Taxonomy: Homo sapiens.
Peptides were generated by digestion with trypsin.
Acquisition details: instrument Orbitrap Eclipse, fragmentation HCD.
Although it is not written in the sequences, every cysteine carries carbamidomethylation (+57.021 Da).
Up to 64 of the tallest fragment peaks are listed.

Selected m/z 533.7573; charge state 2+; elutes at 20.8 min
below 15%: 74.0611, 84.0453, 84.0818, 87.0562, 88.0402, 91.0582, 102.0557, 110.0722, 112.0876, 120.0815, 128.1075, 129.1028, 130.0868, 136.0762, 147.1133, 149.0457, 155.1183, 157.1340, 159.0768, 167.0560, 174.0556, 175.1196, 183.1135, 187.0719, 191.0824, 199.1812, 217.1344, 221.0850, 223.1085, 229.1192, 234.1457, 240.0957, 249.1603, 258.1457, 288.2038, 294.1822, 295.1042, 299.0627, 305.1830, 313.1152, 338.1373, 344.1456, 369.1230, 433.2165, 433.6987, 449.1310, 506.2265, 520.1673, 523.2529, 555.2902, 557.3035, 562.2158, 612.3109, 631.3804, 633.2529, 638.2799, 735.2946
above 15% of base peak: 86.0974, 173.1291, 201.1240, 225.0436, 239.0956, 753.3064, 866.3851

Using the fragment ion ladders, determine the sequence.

Neutral mass 1065.500 Da (precursor m/z 533.7573, 2+).

y-ion series, C-terminus onward, starting at 19.018 (water plus a proton):
y1 147.1133: +128.0955 = K
y2 234.1457: +87.0324 = S
y3 305.1830: +71.0373 = A
y(n) 523.2529: +218.0699 = possibly A + M(+15.99), or M + S
y(n) 638.2799: +115.0270 = D
y(n) 753.3064: +115.0265 = D
y(n) 866.3851: +113.0787 = L/I
End of the y ladder to MH+: 200.12 = possibly L/I + S, or T + V

What the steps support is <gap 200.12>LDD<gap 218.0699>ASK; they leave the rest open. Leu and Ile weigh the same, so both are written L.

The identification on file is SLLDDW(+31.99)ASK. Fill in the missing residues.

SL weighs 200.116, for the gap of 200.12.
W(+31.99) weighs 218.069, for the gap of 218.0699.
The peptide's calculated mass is 1065.498 Da.

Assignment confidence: 0.90
Fragment annotation:
- a2, 173.1291
- immonium L/I, 86.0974
- b2, 201.1240
- y7, 866.3851
- y6, 753.3064
- immonium K-NH3, 84.0818
- y1-H2O, 129.1028
- y5, 638.2799
- y1, 147.1133
- internal AS, 159.0768
- internal DDW(+31.99), 449.1310
- y2, 234.1457
- y1-NH3, 130.0868
- y4, 523.2529
- internal DDW(+31.99)A, 520.1673
- y3, 305.1830
- immonium D, 88.0402
- y7++, 433.6987
- internal LD, 229.1192
- y4-NH3, 506.2265
- b2-H2O, 183.1135
- y6-H2O, 735.2946
- internal LDDW(+31.99), 562.2158
- internal LDD, 344.1456